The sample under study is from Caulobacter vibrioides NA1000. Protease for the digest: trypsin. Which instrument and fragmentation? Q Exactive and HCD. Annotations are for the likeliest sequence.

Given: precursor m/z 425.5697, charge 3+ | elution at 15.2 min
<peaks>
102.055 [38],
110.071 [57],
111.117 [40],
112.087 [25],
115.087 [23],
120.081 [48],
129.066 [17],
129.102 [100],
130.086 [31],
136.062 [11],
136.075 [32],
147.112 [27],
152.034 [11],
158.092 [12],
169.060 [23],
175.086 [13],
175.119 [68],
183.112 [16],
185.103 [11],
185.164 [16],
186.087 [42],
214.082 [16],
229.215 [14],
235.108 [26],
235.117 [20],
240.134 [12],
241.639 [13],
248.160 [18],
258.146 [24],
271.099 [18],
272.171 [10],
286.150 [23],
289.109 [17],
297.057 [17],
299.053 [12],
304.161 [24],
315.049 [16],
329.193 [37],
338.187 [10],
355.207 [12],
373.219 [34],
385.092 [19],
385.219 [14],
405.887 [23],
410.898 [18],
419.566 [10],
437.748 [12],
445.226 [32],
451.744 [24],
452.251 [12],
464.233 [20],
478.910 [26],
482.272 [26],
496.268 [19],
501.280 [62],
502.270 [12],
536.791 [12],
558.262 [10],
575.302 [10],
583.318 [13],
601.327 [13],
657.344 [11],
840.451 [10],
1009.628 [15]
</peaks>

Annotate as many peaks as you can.
175.119 y1; 373.219 y3; 601.327 y5; 496.268 y8²⁺; 185.103 b1; 355.207 b3; 451.744 b7²⁺; 158.092 y1-NH3; 583.318 y5-H2O; 536.791 y9-H2O²⁺; 657.344 b5-NH3; 419.566 prec-H2O³⁺; 385.219 internal RVE; 482.272 internal RVEP; 102.055 E immonium; 112.087 R-NH3 immonium; 136.075 Y immonium

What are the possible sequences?
[Formyl]-RVAYRVEPTR
Match probability: 0.85
Runners-up: another sequence or form (0.15)

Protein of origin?
DNA-directed RNA polymerase subunit alpha (rpoA, B8H4F8), residues 181 to 190.

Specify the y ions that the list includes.
y1, y3, y5 and y8.

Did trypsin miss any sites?
No cut occurred after R1 and R5, so the count is 2.